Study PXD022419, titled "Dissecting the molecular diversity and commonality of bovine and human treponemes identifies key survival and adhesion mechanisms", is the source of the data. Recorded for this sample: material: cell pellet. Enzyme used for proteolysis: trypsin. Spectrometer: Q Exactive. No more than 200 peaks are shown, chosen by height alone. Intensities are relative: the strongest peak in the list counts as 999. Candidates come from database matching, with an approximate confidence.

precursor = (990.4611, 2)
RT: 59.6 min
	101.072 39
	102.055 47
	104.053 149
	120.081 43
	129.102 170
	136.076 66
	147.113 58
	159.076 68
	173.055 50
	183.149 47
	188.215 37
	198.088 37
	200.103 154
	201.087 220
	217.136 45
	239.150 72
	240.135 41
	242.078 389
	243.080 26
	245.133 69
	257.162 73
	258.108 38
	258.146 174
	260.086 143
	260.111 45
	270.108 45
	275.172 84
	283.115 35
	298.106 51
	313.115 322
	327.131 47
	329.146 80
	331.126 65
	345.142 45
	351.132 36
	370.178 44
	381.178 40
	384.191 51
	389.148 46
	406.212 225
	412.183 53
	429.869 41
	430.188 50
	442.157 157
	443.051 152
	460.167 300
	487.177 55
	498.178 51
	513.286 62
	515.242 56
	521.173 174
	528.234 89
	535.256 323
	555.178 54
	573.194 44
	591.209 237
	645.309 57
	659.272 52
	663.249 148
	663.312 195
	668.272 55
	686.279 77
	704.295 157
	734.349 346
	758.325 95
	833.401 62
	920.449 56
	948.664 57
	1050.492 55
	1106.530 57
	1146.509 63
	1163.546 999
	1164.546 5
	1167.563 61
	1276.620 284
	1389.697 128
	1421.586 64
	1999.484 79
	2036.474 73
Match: DGSAEMLIGGESVAQEMQK (99%)
PTMs: none
Elemental formula: C80H134N22O32S2
Monoisotopic mass: 1978.8976 Da
Bond coverage: 14 of 18
Precursor neutral mass: 1978.908 Da
Peak assignments:
| m/z | ion |
|---|---|
| 101.07 | imm(Q) |
| 102.06 | imm(E) |
| 104.05 | imm(M) |
| 129.10 | y(1)-H2O |
| 147.11 | y(1) |
| 159.08 | internal-SA |
| 173.06 | b(2) |
| 200.10 | internal-AQ |
| 201.09 | internal-AE |
| 217.14 | internal-ML-CO |
| 242.08 | b(3)-H2O |
| 243.08 | b(3)-H2O isotope |
| 245.13 | internal-ML |
| 257.16 | y(2)-H2O |
| 258.11 | internal-QE |
| 258.15 | y(2)-NH3 |
| 260.09 | b(3) |
| 275.17 | y(2) |
| 313.12 | b(4)-H2O |
| 329.15 | internal-AQE |
| 331.13 | b(4) |
| 345.14 | internal-GSAE |
| 389.15 | internal-QEM |
| 406.21 | y(3) |
| 442.16 | b(5)-H2O |
| 460.17 | b(5) |
| 535.26 | y(4) |
| 573.19 | b(6)-H2O |
| 591.21 | b(6) |
| 645.31 | y(5)-H2O |
| 663.31 | y(5) |
| 686.28 | b(7)-H2O |
| 704.30 | b(7) |
| 734.35 | y(6) |
| 920.45 | y(8) |
| 1146.51 | y(11)-NH3 |
| 1163.55 | y(11) |
| 1164.55 | y(11) isotope |
| 1276.62 | y(12) |
| 1389.70 | y(13) |